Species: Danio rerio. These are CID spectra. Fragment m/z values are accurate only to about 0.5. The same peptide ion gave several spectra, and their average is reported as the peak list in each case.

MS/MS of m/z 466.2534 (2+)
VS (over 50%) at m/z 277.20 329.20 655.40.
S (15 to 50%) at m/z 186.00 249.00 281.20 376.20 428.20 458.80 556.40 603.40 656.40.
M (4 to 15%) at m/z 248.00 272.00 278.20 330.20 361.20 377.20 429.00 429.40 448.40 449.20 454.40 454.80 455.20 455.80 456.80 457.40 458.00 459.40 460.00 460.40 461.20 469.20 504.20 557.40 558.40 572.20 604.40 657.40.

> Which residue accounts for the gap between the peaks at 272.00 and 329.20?
The separation is 57.20, consistent with glycine (G) at residue mass 57.02.

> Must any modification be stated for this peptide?
No, nothing to report.

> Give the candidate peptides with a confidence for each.
FEVQVGPR (confidence 0.99)

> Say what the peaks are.
272.00 → y2
329.20 → y3
428.20 → y4
556.40 → y5
655.40 → y6
277.20 → b2
376.20 → b3
504.20 → b4
603.40 → b5
249.00 → a2
457.40 → parent-H2O++
557.40 → y5 M+1
604.40 → b5 M+1
656.40 → y6 M+1

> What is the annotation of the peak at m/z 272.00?
The signal at m/z 272.00 is annotated y2: the last 2 residues (PR), charge 1+.

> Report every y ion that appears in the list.
y2, y3, y4, y5 and y6.